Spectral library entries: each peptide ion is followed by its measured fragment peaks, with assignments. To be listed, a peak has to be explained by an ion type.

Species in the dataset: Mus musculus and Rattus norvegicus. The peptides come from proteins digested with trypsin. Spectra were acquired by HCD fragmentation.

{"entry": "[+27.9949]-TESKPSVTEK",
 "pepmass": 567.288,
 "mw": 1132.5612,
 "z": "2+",
 "peakList": [
  {"mz": 102.0550, "intensity": 17, "ion": "a1+"},
  {"mz": 129.1019, "intensity": 100, "ion": "y1-H2O+"},
  {"mz": 130.0497, "intensity": 12, "ion": "b1+"},
  {"mz": 130.0857, "intensity": 19, "ion": "y1-NH3+"},
  {"mz": 147.1125, "intensity": 35, "ion": "y1+"},
  {"mz": 185.0917, "intensity": 6, "ion": "int. PS"},
  {"mz": 198.1231, "intensity": 6, "ion": "int. SK-H2O"},
  {"mz": 216.1332, "intensity": 28, "ion": "int. SK"},
  {"mz": 231.0960, "intensity": 7, "ion": "a2+"},
  {"mz": 241.0806, "intensity": 9, "ion": "b2-H2O+"},
  {"mz": 258.1439, "intensity": 12, "ion": "y2-H2O+"},
  {"mz": 259.0916, "intensity": 14, "ion": "b2+"},
  {"mz": 276.1549, "intensity": 10, "ion": "y2+"},
  {"mz": 284.1615, "intensity": 7, "ion": "int. PSV"},
  {"mz": 346.1223, "intensity": 6, "ion": "b3+"},
  {"mz": 377.2022, "intensity": 13, "ion": "y3+"},
  {"mz": 514.2478, "intensity": 5, "ion": "int. PSVTE"},
  {"mz": 642.3418, "intensity": 9, "ion": "y6-H2O+"},
  {"mz": 660.3528, "intensity": 90, "ion": "y6+"},
  {"mz": 788.4445, "intensity": 9, "ion": "y7+"},
  {"mz": 858.4158, "intensity": 6, "ion": "b8+"},
  {"mz": 875.4835, "intensity": 14, "ion": "y8+"}
]}
Est. probability: 0.85
Other contenders: T[+27.9949]ESKPSVTEK - 0.05

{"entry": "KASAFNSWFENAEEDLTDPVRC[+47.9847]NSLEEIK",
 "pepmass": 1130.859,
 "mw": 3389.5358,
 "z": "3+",
 "peakList": [
  {"mz": 102.0551, "intensity": 7, "ion": "imm. E"},
  {"mz": 120.0808, "intensity": 14, "ion": "imm. F"},
  {"mz": 129.1020, "intensity": 36, "ion": "y1-H2O+"},
  {"mz": 130.0861, "intensity": 30, "ion": "y1-NH3+"},
  {"mz": 147.1125, "intensity": 69, "ion": "y1+"},
  {"mz": 159.0911, "intensity": 7, "ion": "imm. W"},
  {"mz": 197.1278, "intensity": 7, "ion": "int. PV"},
  {"mz": 215.1391, "intensity": 8, "ion": "int. LT"},
  {"mz": 259.0913, "intensity": 10, "ion": "int. EE"},
  {"mz": 260.1964, "intensity": 63, "ion": "y2+"},
  {"mz": 353.2289, "intensity": 12, "ion": "int. PVR"},
  {"mz": 371.2279, "intensity": 37, "ion": "y3-H2O+"},
  {"mz": 389.2384, "intensity": 47, "ion": "y3+"},
  {"mz": 500.2723, "intensity": 22, "ion": "y4-H2O+"},
  {"mz": 505.2766, "intensity": 10, "ion": "b5+"},
  {"mz": 518.2817, "intensity": 100, "ion": "y4+"},
  {"mz": 618.2665, "intensity": 11, "ion": "int. PVRC[+47.9847]N"},
  {"mz": 619.3228, "intensity": 9, "ion": "b6+"},
  {"mz": 631.3633, "intensity": 31, "ion": "y5+"},
  {"mz": 659.3254, "intensity": 8, "ion": "y11-H2O++"},
  {"mz": 668.3295, "intensity": 77, "ion": "y11++"},
  {"mz": 677.3079, "intensity": 6, "ion": "b12++"},
  {"mz": 705.2937, "intensity": 7, "ion": "int. PVRC[+47.9847]NS"},
  {"mz": 706.3402, "intensity": 6, "ion": "b7+"},
  {"mz": 717.3262, "intensity": 7, "ion": "y12-NH3++"},
  {"mz": 718.3973, "intensity": 38, "ion": "y6+"},
  {"mz": 725.8495, "intensity": 8, "ion": "y12++"},
  {"mz": 726.3498, "intensity": 9, "ion": "y12++ isotope"},
  {"mz": 832.4451, "intensity": 21, "ion": "y7+"},
  {"mz": 875.3973, "intensity": 6, "ion": "b8-NH3+"},
  {"mz": 892.4272, "intensity": 19, "ion": "b8+"},
  {"mz": 983.4410, "intensity": 9, "ion": "y8+"},
  {"mz": 1039.4998, "intensity": 13, "ion": "b9+"},
  {"mz": 1122.5256, "intensity": 7, "ion": "y9-NH3+"},
  {"mz": 1139.5375, "intensity": 19, "ion": "y9+"},
  {"mz": 1168.5310, "intensity": 13, "ion": "b10+"},
  {"mz": 1204.5571, "intensity": 25, "ion": "b21++"},
  {"mz": 1282.5901, "intensity": 9, "ion": "b11+"},
  {"mz": 1335.6549, "intensity": 32, "ion": "y11+"},
  {"mz": 1353.6283, "intensity": 13, "ion": "b12+"},
  {"mz": 1450.6818, "intensity": 11, "ion": "y12+"},
  {"mz": 1611.7070, "intensity": 6, "ion": "b14+"}
]}
Est. probability: 0.90

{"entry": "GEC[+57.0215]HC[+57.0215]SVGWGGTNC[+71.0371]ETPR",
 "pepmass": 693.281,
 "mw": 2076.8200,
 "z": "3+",
 "peakList": [
  {"mz": 102.0549, "intensity": 13, "ion": "imm. E"},
  {"mz": 110.0711, "intensity": 16, "ion": "imm. H"},
  {"mz": 159.0759, "intensity": 15, "ion": "a2+"},
  {"mz": 159.0910, "intensity": 100, "ion": "imm. W"},
  {"mz": 175.1185, "intensity": 23, "ion": "y1+"},
  {"mz": 188.1024, "intensity": 14, "ion": "int. TN-CO"},
  {"mz": 198.0868, "intensity": 9, "ion": "int. TN-H2O"},
  {"mz": 216.0970, "intensity": 23, "ion": "int. TN"},
  {"mz": 255.1439, "intensity": 9, "ion": "y2-NH3+"},
  {"mz": 272.1710, "intensity": 51, "ion": "y2+"},
  {"mz": 298.0993, "intensity": 11, "ion": "int. C[+57.0215]H"},
  {"mz": 338.6575, "intensity": 9, "ion": "y5++"},
  {"mz": 373.2185, "intensity": 32, "ion": "y3+"},
  {"mz": 484.1584, "intensity": 10, "ion": "b4+"},
  {"mz": 502.2616, "intensity": 34, "ion": "y4+"},
  {"mz": 676.3029, "intensity": 46, "ion": "y5+"},
  {"mz": 731.2143, "intensity": 17, "ion": "b6+"},
  {"mz": 790.3469, "intensity": 45, "ion": "y6+"},
  {"mz": 802.2856, "intensity": 12, "ion": "a7+"},
  {"mz": 812.2758, "intensity": 22, "ion": "b7-H2O+"},
  {"mz": 830.2859, "intensity": 21, "ion": "b7+"},
  {"mz": 887.3050, "intensity": 48, "ion": "b8+"},
  {"mz": 891.3989, "intensity": 19, "ion": "y7+"},
  {"mz": 948.4180, "intensity": 36, "ion": "y8+"},
  {"mz": 987.4196, "intensity": 29, "ion": "y9-H2O+"},
  {"mz": 1005.4374, "intensity": 94, "ion": "y9+"}
]}
Est. probability: 0.90